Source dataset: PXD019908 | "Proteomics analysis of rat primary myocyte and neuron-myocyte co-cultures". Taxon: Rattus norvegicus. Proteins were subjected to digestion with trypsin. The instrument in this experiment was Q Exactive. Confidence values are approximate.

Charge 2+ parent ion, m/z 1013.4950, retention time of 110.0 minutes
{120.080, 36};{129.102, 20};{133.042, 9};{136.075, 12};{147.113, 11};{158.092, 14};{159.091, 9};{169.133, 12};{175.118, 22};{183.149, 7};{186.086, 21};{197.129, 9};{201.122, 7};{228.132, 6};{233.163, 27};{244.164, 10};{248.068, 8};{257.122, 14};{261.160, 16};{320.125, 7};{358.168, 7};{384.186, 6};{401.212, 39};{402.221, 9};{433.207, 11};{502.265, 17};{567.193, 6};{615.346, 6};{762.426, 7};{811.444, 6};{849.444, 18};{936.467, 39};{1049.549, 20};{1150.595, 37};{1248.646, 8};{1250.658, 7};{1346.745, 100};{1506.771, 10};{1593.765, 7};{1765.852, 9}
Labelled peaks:
immonium F 120.080
immonium C(cam) 133.042
y1-NH3 158.092
int PV-CO 169.133
y1 175.118
int PV 197.129
int VT 201.122
a2 233.163
int SC[Carbamidomethyl] 248.068
b2 261.160
int FGD 320.125
y3-NH3 384.186
y3 401.212
b4 433.207
y4 502.265
y5 615.346
y6 762.426
y7 849.444
y8 936.467
y9 1049.549
y10 1150.595
y12 1346.745
y13 1506.771
y14 1593.765
y16 1765.852
Best candidate: LFGDSC[Carbamidomethyl]PVTLSSFLTPER
Posterior probability: 99%
Modified residues: carbamidomethylation on C6
Molecular formula: C90H140N22O29S
Error: -6.1 ppm
Cleavages seen: 13 of 17
Source protein: Alpha-mannosidase 2C1 (Man2c1, P21139)
Position in protein: 35-52
Observed mass: 2024.975 Da
Residues the ladder does not order: L1-F2, G3-D4, P7-V8, P16-E17